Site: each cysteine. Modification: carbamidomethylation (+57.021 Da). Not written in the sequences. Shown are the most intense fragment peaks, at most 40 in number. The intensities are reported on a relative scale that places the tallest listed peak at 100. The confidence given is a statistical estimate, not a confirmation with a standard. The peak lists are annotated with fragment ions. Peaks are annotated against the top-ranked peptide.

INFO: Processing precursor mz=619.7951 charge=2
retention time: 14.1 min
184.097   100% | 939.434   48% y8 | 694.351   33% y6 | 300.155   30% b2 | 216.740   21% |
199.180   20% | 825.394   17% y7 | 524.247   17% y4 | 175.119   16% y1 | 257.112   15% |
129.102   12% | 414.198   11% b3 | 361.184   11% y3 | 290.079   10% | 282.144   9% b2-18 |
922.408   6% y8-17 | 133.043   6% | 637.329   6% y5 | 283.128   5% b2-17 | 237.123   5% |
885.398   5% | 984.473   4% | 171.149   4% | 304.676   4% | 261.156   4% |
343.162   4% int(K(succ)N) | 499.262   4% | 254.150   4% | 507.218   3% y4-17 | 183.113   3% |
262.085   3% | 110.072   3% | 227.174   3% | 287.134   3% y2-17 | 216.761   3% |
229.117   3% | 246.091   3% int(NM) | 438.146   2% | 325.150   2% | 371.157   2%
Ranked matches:
1. AK(succ)NMGLYGER	0.90
Theoretical neutral mass: 1237.5761 Da
Precursor mass error: -0.4 ppm
Bond coverage: 7 of 9
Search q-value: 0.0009
Protein match: Aspartate aminotransferase, mitochondrial (Got2, P05202)
Position in protein: 278-287
Measured neutral mass: 1237.576 Da
Specificity: one end was not made by the enzyme
Residues the ladder does not order: A1-K2, G8-E9

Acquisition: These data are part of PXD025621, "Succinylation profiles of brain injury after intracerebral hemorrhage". Species of origin: Mus musculus. Recorded for this sample: strain: C57BL/6; material: brain tissue; treatment: sham (saline injection); time: 3 days after surgery; extract: succinyllysine-enriched peptides. The proteins underwent trypsin digestion. Fragmentation was carried out by HCD, with Q Exactive HF as the instrument.